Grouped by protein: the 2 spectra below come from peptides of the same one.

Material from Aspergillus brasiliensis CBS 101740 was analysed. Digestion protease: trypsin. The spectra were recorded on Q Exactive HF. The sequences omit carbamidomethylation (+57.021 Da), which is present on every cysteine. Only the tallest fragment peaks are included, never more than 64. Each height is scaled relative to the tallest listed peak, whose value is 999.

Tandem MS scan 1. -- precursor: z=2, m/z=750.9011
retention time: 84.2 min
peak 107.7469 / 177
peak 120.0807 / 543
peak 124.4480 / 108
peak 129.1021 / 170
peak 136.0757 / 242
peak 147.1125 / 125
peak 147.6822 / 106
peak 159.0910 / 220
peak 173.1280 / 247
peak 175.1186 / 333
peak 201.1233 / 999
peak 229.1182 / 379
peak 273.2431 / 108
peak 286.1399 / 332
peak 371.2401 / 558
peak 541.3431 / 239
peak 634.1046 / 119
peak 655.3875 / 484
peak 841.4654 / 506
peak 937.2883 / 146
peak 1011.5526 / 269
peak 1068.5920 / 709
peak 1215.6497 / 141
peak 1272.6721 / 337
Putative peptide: DIGFGGLWNGLPVR, probability 99%
Fragment matches:
mz,ion
201.1233,a2
1068.5920,y10
371.2401,y3
120.0807,Imm-F
841.4654,y7
655.3875,y6
229.1182,b2
1272.6721,y12
175.1186,y1
286.1399,b3
541.3431,y5
159.0910,Imm-W
1215.6497,y11

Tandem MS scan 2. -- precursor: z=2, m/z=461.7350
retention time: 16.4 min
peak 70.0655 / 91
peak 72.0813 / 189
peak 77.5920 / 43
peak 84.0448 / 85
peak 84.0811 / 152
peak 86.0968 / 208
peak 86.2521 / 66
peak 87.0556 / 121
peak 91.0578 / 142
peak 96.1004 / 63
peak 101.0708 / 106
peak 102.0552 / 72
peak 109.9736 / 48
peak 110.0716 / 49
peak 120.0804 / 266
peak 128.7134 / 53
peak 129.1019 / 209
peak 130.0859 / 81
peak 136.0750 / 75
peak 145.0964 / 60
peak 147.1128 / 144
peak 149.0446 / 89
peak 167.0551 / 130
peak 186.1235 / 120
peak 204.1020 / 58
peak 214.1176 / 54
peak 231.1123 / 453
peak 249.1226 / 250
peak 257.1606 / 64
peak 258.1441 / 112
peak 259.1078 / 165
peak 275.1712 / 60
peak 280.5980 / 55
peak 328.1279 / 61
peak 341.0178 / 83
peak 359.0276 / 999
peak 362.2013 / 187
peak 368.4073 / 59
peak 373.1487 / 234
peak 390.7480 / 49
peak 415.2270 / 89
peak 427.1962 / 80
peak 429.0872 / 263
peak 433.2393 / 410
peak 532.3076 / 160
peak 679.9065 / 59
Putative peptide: EFNVASQK, probability 99%
Fragment matches:
mz,ion
433.2393,y4
120.0804,Imm-F
249.1226,a2
373.1487,b3-H2O
129.1019,y1-H2O
72.0813,Imm-V
362.2013,y3
259.1078,b2-H2O
532.3076,y5
84.0811,Imm-K-NH3
147.1128,y1
87.0556,Imm-N
258.1441,y2-NH3
101.0708,Imm-Q
415.2270,y4-H2O
84.0448,Imm-E-H2O
130.0859,y1-NH3
102.0552,a1
257.1606,y2-H2O
275.1712,y2

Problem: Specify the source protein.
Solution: Mitochondrial thiamine pyrophosphate carrier 1 (ASPBRDRAFT_143710, A0A1L9UVA5).

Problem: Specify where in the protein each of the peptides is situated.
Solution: EFNVASQK (61-68), DIGFGGLWNGLPVR (330-343).

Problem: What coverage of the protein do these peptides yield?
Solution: A total of 22 of 378 residues (6%).